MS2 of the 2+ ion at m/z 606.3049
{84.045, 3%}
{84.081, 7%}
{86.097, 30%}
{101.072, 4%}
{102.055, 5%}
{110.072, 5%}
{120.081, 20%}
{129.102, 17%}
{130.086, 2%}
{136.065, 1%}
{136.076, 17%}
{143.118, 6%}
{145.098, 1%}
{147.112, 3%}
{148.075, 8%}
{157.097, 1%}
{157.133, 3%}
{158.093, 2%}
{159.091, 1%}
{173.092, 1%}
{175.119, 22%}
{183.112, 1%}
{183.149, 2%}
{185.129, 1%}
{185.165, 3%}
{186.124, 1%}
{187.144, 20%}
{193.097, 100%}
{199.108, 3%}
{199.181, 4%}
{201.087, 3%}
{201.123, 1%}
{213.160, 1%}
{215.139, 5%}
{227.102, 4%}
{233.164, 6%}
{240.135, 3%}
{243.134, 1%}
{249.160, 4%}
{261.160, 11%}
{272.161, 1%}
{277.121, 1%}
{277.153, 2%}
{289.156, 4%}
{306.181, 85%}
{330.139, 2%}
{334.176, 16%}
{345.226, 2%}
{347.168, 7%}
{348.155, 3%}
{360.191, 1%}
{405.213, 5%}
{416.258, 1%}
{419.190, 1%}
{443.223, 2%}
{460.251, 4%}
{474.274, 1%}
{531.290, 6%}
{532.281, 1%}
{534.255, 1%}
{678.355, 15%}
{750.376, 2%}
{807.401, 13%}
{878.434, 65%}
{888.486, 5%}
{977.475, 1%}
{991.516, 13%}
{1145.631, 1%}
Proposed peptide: (+57.02)-YLAEFAIGDR (confidence 0.85)
Molecular formula: C55H82N14O17
Precursor error: -2.5 ppm
Explained intensity: 75%
Bond coverage: 8 of 9
From protein: 14-3-3 domain-containing protein (BJF96_g4740, A0A444S428)
Taxon: Verticillium dahliae
Order not shown by the fragments: G8-D9
Assignments: 84.045 immonium E-H2O, 86.097 immonium L/I, 102.055 immonium E, 120.081 immonium F, 136.076 immonium Y, 157.133 int(LA-CO), 158.093 y1-NH3, 173.092 int(AE-CO), 175.119 y1, 185.129 int(LA), 193.097 a1, 201.087 int(AE), 306.181 a2, 330.139 y3-NH3, 334.176 b2, 347.168 y3, 348.155 int(AEF), 405.213 b3, 419.190 int(AEFA), 443.223 y4-NH3, 460.251 y4, 531.290 y5, 534.255 b4, 678.355 y6, 807.401 y7, 878.434 y8, 991.516 y9

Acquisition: Sample from Verticillium dahliae JR2. enzyme=trypsin. Data were collected on Q Exactive HF. Charge deconvolution was applied to those fragments whose charge was readable.